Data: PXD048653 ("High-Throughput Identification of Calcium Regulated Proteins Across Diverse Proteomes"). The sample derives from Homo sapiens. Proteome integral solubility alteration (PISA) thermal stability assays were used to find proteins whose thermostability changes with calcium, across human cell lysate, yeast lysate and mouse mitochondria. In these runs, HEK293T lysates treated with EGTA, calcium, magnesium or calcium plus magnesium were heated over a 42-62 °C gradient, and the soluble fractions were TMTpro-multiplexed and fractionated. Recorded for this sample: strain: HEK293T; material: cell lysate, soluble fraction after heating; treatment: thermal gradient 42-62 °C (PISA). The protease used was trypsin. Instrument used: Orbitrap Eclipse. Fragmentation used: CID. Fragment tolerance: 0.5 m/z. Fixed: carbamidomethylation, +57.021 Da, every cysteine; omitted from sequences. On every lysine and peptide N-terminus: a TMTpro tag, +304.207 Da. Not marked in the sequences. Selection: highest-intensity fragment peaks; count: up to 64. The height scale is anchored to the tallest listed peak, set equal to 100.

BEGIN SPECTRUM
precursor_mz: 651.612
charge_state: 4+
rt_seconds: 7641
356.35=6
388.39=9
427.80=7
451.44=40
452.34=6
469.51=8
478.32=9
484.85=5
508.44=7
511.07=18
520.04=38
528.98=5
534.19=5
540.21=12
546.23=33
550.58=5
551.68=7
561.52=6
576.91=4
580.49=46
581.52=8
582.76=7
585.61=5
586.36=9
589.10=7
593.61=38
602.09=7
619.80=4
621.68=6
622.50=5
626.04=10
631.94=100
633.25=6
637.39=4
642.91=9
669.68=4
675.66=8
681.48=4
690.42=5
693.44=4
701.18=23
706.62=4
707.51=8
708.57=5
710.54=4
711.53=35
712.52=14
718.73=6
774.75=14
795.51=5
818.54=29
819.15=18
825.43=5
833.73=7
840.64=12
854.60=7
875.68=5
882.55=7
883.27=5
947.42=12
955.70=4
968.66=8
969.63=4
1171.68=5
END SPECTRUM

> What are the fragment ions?
451.44 [y1]; 580.49 [y2]; 711.53 [y3]; 356.35 [y3 2+]; 840.64 [y4]; 968.66 [y5]; 484.85 [y5 2+]; 701.18 [y6 2+]; 774.75 [y7 2+]; 875.68 [y9 2+]; 707.51 [b4]; 854.60 [b5]; 955.70 [b6]; 478.32 [b6 2+]; 528.98 [b7 2+]; 818.54 [b9 2+]; 947.42 [b11 2+]; 520.04 [b7-H2O 2+]; 593.61 [b8-H2O 2+]; 511.07 [y7-H2O 3+ or y7-NH3 3+]; 452.34 [y1 isotope]; 581.52 [y2 isotope]; 712.52 [y3 isotope]; 969.63 [y5 isotope]

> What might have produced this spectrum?
SSEVFTTFKQEMEK (99%)

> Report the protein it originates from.
Alpha-taxilin (TXLNA, P40222), residues 404 to 417.

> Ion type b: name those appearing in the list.
b4, b5, b6, b7, b9 and b11.

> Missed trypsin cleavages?
1; cleavage was missed after K9.